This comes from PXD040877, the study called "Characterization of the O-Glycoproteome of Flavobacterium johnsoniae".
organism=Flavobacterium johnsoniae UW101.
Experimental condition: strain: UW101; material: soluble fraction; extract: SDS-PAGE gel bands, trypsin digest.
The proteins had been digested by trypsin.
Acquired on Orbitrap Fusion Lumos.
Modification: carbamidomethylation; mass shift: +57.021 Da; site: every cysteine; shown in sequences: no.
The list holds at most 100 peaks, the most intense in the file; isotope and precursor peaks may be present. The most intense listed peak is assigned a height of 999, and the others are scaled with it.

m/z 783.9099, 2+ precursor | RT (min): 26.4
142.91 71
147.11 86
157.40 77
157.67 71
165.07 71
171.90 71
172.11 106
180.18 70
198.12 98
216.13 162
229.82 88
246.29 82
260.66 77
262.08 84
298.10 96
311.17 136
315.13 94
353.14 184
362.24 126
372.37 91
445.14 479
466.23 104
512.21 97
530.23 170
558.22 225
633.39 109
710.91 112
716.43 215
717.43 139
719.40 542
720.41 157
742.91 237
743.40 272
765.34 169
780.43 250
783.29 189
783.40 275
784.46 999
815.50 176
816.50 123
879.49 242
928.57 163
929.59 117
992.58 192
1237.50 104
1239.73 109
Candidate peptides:
#1 QADM(+15.99)LLVM(+15.99)GTISKK [0.99]
Precursor mass error: -6.7 ppm; Bond coverage: 7 of 13; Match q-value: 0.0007; Protein: NADH-quinone oxidoreductase subunit B (nuoB, A5FKI9); Location: 75-88; Species: Flavobacterium johnsoniae; Measured neutral mass: 1565.805 Da
Assigned peaks: 147.11: y1, 172.11: a2, 298.10: b3-NH3, 315.13: b3, 362.24: y3, 445.14: b4-NH3, 558.22: b5-NH3, 633.39: y6, 716.43: y7-CH4SO, 717.43: y7-CH4SO 13C, 780.43: y7, 815.50: y8-CH4SO, 816.50: y8-CH4SO 13C, 879.49: y8, 928.57: y9-CH4SO, 992.58: y9